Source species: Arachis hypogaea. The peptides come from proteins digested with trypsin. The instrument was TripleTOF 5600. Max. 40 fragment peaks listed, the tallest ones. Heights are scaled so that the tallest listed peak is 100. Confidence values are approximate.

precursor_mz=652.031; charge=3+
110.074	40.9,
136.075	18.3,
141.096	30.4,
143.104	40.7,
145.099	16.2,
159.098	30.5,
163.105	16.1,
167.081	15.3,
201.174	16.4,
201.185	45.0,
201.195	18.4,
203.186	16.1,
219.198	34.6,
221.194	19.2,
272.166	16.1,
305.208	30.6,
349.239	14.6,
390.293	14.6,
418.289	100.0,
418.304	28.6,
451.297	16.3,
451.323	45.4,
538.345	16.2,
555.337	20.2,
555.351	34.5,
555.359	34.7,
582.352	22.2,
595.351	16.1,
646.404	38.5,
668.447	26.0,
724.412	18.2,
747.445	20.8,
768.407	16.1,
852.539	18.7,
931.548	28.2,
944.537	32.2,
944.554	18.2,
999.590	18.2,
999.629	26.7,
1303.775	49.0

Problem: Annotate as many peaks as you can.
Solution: 451.32 = y1, 582.35 = y2, 418.30 = b1, 555.36 = b2, 668.45 = b3, 944.55 = b5, 110.07 = imm H

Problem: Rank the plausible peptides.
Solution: (itraq8)-LHLFELEGEMK(itraq8) (99%)

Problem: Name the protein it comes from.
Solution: Uncharacterized protein (Ahy_A10g046936, A0A445B100), residues 278 to 288; number of other genes with the same peptide: 1.

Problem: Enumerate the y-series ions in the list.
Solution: y1 and y2.